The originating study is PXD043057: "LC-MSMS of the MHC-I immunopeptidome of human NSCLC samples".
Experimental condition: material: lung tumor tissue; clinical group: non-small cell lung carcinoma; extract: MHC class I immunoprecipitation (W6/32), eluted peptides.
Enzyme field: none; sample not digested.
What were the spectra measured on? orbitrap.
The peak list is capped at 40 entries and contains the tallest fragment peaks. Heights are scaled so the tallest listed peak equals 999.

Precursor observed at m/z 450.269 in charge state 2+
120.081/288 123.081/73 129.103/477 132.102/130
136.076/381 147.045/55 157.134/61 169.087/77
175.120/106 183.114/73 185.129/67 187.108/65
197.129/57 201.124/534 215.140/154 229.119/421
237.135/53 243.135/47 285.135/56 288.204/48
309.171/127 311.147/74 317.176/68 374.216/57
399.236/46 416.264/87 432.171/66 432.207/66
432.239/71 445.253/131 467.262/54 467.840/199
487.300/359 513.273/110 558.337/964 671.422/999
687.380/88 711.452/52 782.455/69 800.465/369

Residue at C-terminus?
Leucine or isoleucine, written L/I.

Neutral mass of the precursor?
898.523 Da, found by subtracting 1.00728 from the m/z and multiplying the difference by 2.

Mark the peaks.
m/z 132.102: y1 +L
m/z 288.204: y2 +R
m/z 416.264: y3 +Q
m/z 487.300: y4 +A
m/z 558.337: y5 +A
m/z 671.422: y6 +L
m/z 800.465: y7 +E
m/z 229.119: b2 +VE
m/z 399.236: y3-NH3
m/z 782.455: y7-H2O
m/z 201.124: a2
m/z 157.134: internal-LA-CO
m/z 185.129: internal-LA
m/z 215.140: internal-EL-CO
m/z 243.135: internal-EL

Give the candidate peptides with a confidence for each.
1. VELAAQRL [99%]

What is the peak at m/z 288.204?
The ion y2 accounts for m/z 288.204: the last 2 residues (RL), charge 1+.

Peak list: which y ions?
y1, y2, y3, y4, y5, y6 and y7.